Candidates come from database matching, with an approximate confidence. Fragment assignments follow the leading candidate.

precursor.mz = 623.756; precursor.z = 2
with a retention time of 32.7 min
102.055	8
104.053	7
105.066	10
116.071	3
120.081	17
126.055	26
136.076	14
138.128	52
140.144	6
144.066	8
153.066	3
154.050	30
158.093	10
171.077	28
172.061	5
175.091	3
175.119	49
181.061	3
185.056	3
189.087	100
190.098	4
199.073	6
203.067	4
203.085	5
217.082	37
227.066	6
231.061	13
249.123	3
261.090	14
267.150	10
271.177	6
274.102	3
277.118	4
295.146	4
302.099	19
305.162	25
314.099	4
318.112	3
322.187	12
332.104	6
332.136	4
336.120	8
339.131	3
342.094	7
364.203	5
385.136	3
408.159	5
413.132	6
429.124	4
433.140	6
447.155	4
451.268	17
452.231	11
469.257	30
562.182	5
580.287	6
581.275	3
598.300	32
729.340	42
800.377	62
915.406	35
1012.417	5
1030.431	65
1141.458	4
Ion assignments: 175.119 (y1 +R), 322.187 (y2 +F), 469.257 (y3 +F), 598.300 (y4 +E), 729.340 (y5 +M), 800.377 (y6 +A), 915.406 (y7 +D), 1030.431 (y8 +D), 217.082 (b2 +SQ(+0.98)), 158.093 (y1-NH3), 305.162 (y2-NH3), 452.231 (y3-NH3), 580.287 (y4-H2O), 581.275 (y4-NH3), 1012.417 (y8-H2O), 1141.458 (y9-H2O), 199.073 (b2-H2O), 314.099 (b3-H2O), 429.124 (b4-H2O), 189.087 (a2), 175.091 (internal-AM-CO), 203.067 (internal-DD-CO), 203.085 (internal-AM), 231.061 (internal-DD), 249.123 (internal-EF-CO), 261.090 (internal-ME), 267.150 (internal-FF-CO), 277.118 (internal-EF), 295.146 (internal-FF), 302.099 (internal-DDA), 318.112 (internal-DAM), 408.159 (internal-MEF), 433.140 (internal-DDAM), 447.155 (internal-DAME), 102.055 (imm(E)), 104.053 (imm(M)), 120.081 (imm(F))
Shortlist:
- SQ(+0.98)DDAMEFFR - 98%
Modifications: deamidation on Q2
Formula: C53H75N13O20S
Calculated monoisotopic mass: 1245.4972 Da
Matched intensity: 71%
Cleavages seen: 8 of 9
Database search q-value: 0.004
Observed mass: 1245.497 Da

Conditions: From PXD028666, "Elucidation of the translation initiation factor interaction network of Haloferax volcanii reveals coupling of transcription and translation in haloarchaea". Source species: Haloferax volcanii. Experimental condition: material: cytoplasmic extract, nickel affinity eluate; extract: His6-tag co-affinity isolation, tryptic digest. The protease used was trypsin. How were the spectra acquired? On LTQ Orbitrap Velos, using HCD.